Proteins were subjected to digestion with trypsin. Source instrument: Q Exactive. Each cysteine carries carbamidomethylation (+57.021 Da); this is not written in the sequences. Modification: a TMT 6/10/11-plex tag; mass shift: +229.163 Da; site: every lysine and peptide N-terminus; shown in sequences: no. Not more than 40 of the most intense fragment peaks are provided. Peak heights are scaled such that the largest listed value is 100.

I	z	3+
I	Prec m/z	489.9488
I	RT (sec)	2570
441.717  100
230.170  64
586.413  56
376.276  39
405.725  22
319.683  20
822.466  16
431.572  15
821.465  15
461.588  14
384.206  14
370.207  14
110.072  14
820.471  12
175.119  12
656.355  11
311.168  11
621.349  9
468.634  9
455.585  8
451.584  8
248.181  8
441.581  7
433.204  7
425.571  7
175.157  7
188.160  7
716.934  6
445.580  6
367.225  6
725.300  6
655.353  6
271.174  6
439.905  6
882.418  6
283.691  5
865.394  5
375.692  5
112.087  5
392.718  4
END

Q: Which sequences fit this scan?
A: {"HRDEDPLK": "98%"}

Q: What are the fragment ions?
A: 441.717 = b5++, 230.170 = whole tag, 586.413 = y3, 376.276 = y1, 319.683 = b3++, 384.206 = b4++, 110.072 = imm. H, 311.168 = b3-NH3++, 433.204 = b5-NH3++, 367.225 = b1, 865.394 = b5-NH3, 375.692 = b4-NH3++, 112.087 = imm. R-NH3